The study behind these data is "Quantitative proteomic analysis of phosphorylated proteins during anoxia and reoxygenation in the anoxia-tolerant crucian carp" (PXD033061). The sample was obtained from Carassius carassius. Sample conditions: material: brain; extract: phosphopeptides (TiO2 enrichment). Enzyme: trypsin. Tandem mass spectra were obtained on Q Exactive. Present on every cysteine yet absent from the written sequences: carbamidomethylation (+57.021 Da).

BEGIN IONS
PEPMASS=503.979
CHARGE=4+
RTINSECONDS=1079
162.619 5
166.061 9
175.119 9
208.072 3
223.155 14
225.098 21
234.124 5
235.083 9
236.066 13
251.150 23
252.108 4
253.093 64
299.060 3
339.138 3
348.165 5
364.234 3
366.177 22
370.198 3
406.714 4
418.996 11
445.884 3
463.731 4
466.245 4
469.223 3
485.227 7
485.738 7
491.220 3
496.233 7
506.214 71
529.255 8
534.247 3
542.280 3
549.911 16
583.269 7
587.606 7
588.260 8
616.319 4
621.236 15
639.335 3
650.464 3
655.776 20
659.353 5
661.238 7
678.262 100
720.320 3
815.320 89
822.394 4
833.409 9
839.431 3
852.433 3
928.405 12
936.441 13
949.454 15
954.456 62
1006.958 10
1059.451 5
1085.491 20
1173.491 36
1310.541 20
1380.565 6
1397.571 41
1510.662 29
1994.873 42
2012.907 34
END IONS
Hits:
  DHIHISHNMLHGDGCNR (near certain, 99%)
Modified residues: only the fixed ones; Monoisotopic mass: 2011.8853 Da; Matched intensity: 77%; Bonds covered: 14 of 16; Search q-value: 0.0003
Assigned peaks:
| m/z | ion |
|---|---|
| 175.119 | y1 |
| 225.098 | y3²⁺ |
| 506.214 | y4 |
| 621.236 | y5 |
| 678.262 | y6 |
| 815.320 | y7 |
| 928.405 | y8 |
| 1059.451 | y9 |
| 1173.491 | y10 |
| 1310.541 | y11 |
| 655.776 | y11²⁺ |
| 1397.571 | y12 |
| 1510.662 | y13 |
| 549.911 | y14³⁺ |
| 587.606 | y15³⁺ |
| 253.093 | b2 |
| 366.177 | b3 |
| 616.319 | b5 |
| 954.456 | b8 |
| 1085.491 | b9 |
| 445.884 | b11³⁺ |
| 661.238 | y6-NH3 |
| 1380.565 | y12-NH3 |
| 235.083 | b2-H2O |
| 348.165 | b3-H2O |
| 485.227 | b4-H2O |
| 822.394 | b7-H2O |
| 936.441 | b8-H2O |
| 469.223 | b8-NH3²⁺ |
| 534.247 | b9-H2O²⁺ |
| 223.155 | internal HI-CO |
| 251.150 | internal HI |
| 252.108 | internal HN |
| 339.138 | internal SHN |
| 364.234 | internal IHI |
| 496.233 | internal HNML |